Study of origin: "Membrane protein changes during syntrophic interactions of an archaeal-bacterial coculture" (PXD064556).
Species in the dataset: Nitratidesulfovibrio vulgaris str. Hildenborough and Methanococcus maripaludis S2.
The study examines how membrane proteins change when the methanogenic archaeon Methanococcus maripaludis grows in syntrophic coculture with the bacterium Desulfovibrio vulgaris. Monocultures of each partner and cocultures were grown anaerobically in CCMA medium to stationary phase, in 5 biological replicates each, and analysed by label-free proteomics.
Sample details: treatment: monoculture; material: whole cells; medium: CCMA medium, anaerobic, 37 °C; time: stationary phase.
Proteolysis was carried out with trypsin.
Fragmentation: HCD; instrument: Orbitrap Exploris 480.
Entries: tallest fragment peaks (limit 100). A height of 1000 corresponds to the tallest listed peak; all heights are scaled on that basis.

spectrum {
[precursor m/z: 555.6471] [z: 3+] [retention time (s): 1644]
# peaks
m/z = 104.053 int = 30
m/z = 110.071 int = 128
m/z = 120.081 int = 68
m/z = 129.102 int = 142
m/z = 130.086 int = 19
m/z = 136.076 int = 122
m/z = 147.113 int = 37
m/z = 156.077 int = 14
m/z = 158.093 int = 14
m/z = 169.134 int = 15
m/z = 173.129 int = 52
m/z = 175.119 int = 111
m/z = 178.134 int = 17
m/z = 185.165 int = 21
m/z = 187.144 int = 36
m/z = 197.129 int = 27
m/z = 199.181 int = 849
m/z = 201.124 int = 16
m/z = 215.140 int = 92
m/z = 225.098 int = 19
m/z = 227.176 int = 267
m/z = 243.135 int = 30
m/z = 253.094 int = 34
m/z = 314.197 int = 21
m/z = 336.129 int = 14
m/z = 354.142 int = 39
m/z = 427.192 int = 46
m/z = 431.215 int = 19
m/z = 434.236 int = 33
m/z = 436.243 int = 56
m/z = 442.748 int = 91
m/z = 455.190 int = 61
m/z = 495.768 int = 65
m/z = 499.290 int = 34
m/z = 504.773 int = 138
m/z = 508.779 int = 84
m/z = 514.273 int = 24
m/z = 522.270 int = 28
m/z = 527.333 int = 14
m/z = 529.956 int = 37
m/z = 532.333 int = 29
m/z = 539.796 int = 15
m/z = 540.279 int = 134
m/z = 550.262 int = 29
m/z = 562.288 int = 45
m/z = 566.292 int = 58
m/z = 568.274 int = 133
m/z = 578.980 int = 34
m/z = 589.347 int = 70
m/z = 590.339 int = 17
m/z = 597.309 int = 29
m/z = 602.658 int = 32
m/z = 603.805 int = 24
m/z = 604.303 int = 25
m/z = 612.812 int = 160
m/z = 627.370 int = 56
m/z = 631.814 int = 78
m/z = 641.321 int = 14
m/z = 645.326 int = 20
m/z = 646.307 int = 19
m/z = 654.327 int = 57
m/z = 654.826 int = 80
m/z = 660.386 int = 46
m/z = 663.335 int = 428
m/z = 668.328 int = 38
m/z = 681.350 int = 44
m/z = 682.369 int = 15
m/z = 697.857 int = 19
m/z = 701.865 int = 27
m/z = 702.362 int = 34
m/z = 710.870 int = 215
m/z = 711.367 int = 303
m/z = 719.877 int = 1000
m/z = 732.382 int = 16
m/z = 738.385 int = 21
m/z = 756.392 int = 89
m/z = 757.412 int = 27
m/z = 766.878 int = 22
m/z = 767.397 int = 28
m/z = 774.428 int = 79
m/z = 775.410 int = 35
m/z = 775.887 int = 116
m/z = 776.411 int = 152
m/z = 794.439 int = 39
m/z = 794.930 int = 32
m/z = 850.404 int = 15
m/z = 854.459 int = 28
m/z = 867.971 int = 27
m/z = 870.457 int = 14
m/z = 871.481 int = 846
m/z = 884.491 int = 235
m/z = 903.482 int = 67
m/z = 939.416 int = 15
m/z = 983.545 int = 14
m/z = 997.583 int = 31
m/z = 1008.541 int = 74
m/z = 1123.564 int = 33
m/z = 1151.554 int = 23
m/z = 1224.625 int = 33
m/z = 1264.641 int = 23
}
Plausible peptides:
  LILTTDHPNAGPFIR: almost certain
Modifications: none
Formula: C76H121N21O21
Mass error: +8.9 ppm
Source protein: Tungsten containing formylmethanofuran dehydrogenase, subunit A (fwdA, Q6LXU8)
Measured neutral mass: 1663.919 Da
Order taken from the database: G11-I14
Ions assigned:
719.877	y13^2
199.181	a2
871.481	y8
663.335	y12^2
711.367	y13-17^2
227.176	b2
710.870	y13-18^2
612.812	y11^2
504.773	y9^2
110.071	immonium H
175.119	y1
215.140	int LT
654.826	y12-17^2
774.428	y7
1008.541	y9
589.347	y5
120.081	immonium F
455.190	int TTDH
654.327	y12-18^2
436.243	y8^2
660.386	y6
562.288	y10^2
794.439	b7
354.142	int TDH
187.144	int LT-28
253.094	int DH
1123.564	y10
1224.625	y11
854.459	y8-17
197.129	int LT-18
604.303	y11-17^2
603.805	y11-18^2
225.098	int DH-28
431.215	int LTTD
336.129	int TDH-18
158.093	y1-17